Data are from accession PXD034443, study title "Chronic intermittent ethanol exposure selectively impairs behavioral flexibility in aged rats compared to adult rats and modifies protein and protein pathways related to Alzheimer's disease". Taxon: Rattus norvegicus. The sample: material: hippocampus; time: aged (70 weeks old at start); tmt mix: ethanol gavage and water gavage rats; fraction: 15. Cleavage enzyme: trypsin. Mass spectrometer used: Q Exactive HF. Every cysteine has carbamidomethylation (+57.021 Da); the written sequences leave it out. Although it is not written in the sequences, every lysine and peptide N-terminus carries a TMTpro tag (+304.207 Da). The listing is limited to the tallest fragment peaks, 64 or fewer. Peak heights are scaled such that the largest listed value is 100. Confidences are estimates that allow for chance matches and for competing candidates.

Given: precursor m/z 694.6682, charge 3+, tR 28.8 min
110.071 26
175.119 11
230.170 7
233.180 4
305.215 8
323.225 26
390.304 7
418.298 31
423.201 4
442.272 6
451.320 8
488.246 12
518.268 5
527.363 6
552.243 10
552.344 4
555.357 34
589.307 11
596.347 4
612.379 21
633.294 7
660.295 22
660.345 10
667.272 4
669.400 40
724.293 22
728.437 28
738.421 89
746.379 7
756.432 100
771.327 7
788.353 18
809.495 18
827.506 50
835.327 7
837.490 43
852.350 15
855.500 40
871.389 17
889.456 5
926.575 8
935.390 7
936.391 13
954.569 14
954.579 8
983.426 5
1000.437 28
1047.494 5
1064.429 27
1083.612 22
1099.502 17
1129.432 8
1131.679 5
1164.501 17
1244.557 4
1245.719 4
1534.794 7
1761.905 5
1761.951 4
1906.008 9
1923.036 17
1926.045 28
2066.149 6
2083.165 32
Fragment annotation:
* 175.119 = y(1)
* 423.201 = y(3)
* 552.243 = y(4)
* 667.272 = y(5)
* 724.293 = y(6)
* 852.350 = y(7)
* 418.298 = b(1)
* 555.357 = b(2)
* 612.379 = b(3)
* 669.400 = b(4)
* 756.432 = b(5)
* 855.500 = b(6)
* 954.569 = b(7)
* 1083.612 = b(8)
* 488.246 = y(4)-CH4SO
* 660.295 = y(6)-CH4SO
* 788.353 = y(7)-CH4SO
* 835.327 = y(7)-NH3
* 935.390 = y(8)-CH4SO
* 1064.429 = y(9)-CH4SO
* 738.421 = b(5)-H2O
* 837.490 = b(6)-H2O
* 390.304 = a(1)
* 527.363 = a(2)
* 728.437 = a(5)
* 827.506 = a(6)
* 926.575 = a(7)
* 110.071 = imm(H)
* 305.215 = whole tag
Peptide call: IHGGSVVEM[Oxidation]QGDEM[Oxidation]TR
Match confidence: 99%
Next best: -
Mods: oxidation on M9 and oxidation on M14
Theoretical neutral mass: 2080.9842 Da
Precursor mass error: -0.7 ppm
Share of listed intensity explained: 66%
Bonds covered: 14 of 15
From protein: Isocitrate dehydrogenase [NADP] cytoplasmic (Idh1, P41562)